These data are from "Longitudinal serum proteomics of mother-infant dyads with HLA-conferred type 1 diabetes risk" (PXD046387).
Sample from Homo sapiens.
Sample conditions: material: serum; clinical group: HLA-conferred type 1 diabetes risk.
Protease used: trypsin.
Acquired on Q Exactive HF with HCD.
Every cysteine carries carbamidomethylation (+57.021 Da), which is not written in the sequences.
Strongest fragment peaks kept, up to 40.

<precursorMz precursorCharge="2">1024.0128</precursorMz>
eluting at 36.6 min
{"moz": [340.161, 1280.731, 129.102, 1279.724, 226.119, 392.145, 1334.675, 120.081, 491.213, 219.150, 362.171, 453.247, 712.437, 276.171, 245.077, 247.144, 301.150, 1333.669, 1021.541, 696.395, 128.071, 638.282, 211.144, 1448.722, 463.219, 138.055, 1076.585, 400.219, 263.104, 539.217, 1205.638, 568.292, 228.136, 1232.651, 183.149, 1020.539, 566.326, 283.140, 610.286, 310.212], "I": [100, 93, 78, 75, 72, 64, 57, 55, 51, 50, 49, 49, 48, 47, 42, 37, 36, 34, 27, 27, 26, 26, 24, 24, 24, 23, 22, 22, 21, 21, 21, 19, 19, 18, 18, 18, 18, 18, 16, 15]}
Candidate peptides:
1. [Carbamyl]-GSLVQASEANLQAAQDFVR | 0.40
2. other | 0.60
Neutral mass: 2046.011 Da
Interpreted peaks: 1232.651 = y11; 1448.722 = y13; 301.150 = b3; 400.219 = b4; 283.140 = b3-H2O; 120.081 = F immonium